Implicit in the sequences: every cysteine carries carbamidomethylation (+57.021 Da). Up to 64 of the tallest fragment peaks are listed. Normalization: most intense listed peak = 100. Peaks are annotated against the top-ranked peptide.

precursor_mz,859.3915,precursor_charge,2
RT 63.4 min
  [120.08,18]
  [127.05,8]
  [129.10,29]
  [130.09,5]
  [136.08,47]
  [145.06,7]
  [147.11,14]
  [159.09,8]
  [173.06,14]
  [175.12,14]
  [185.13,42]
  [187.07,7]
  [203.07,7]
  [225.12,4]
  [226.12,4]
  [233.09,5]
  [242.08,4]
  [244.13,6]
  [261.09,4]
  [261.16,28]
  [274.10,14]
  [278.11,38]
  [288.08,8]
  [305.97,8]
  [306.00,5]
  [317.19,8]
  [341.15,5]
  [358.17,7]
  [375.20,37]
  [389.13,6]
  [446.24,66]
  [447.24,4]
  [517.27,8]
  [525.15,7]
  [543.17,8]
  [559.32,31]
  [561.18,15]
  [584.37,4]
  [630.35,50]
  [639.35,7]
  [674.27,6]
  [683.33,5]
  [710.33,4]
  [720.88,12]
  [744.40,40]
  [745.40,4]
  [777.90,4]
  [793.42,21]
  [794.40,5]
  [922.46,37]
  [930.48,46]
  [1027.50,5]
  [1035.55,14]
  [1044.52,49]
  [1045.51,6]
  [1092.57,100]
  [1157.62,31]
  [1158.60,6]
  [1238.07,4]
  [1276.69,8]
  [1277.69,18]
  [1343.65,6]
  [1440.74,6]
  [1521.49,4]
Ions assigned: y_1 +K 147.11, y_2 +N 261.16, y_3 +N 375.20, y_4 +A 446.24, y_5 +L 559.32, y_6 +A 630.35, y_7 +N 744.40, y_8 +W 930.48, y_9 +N 1044.52, y_10 +L 1157.62, b_2 +GD 173.06, b_3 +D 288.08, b_6 +SGE 561.18, b_7 +L 674.27, y_1-H2O 129.10, y_1-NH3 130.09, y_2-NH3 244.13, y_3-NH3 358.17, y_9-NH3 1027.50, b_6-H2O 543.17, a_2 145.06, internal AL 185.13, internal GE 187.07, internal DS 203.07, internal SGE 274.10, internal DSGE 389.13, imm. W 159.09
Likeliest peptide: GDDSGELNWNALANNK
Probability: 99%
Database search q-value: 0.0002; Protein: uroporphyrinogen-III C-methyltransferase (cobA + hemD, Q180R8); Location: 149-164; Order taken from the database: G1-D2, S4-E6

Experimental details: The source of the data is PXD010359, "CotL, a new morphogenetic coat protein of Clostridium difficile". The analysed material came from Clostridioides difficile 630. Experimental condition: strain: 630; material: spores; extract: total spore proteins, urea 8 M. Digestion enzyme: trypsin. The mass spectrometer used was Q Exactive HF, with HCD as the fragmentation method.